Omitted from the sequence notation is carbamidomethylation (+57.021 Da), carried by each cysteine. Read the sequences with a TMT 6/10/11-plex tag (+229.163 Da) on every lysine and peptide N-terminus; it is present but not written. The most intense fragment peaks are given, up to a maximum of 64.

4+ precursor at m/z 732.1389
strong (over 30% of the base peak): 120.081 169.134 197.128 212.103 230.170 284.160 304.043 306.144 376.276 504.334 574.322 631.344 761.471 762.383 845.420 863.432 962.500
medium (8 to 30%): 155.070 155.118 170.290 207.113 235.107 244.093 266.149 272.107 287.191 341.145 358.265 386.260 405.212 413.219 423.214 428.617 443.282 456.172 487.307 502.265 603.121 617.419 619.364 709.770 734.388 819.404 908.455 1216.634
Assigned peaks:
- y(1), 376.28
- y(2), 504.33
- b(5), 631.34
- b(7), 863.43
- b(7)-H2O, 845.42
- b(4), 574.32
- immonium F, 120.08
- intact tag, 230.17
- int. VP-CO, 169.13
- y(5), 761.47
- int. PN, 212.10
- b(8), 962.50
- b(6), 762.38
- int. VP, 197.13
- int. PVS, 284.16
- int. SFA, 306.14
- y(9), 1216.63
- y(2)-NH3, 487.31
- b(3), 443.28
- b(2), 386.26
- int. SF, 235.11
- int. PNE, 341.15
- y(3), 617.42
- int. PVSFA, 502.27
- int. PVS-H2O, 266.15
- int. SF-CO, 207.11
- a(2), 358.27
- a(6), 734.39
- int. VSFA, 405.21
- b(1), 287.19
- int. PNED, 456.17
- int. NE, 244.09
Call: GVGMGMTVPVSFAVFPNEDGSLQK [near certain, 99%]
Mods: only the fixed ones | Explained intensity: 87% | Cleavages seen: 13 of 23 | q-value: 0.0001 | From protein: Heme-binding protein 1 (Hebp1, A0A140T8J4) | Location: 73-96 | Organism: Mus musculus | Observed mass: 2924.526 Da | Order not shown by the fragments: P9-F15, P16-D19, G20-S21

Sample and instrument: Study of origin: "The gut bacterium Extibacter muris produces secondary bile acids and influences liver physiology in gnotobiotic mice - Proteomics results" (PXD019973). Sample from Mus musculus. Conditions of this sample: material: liver. Digestion protease: trypsin. The mass spectrometer was Q Exactive HF.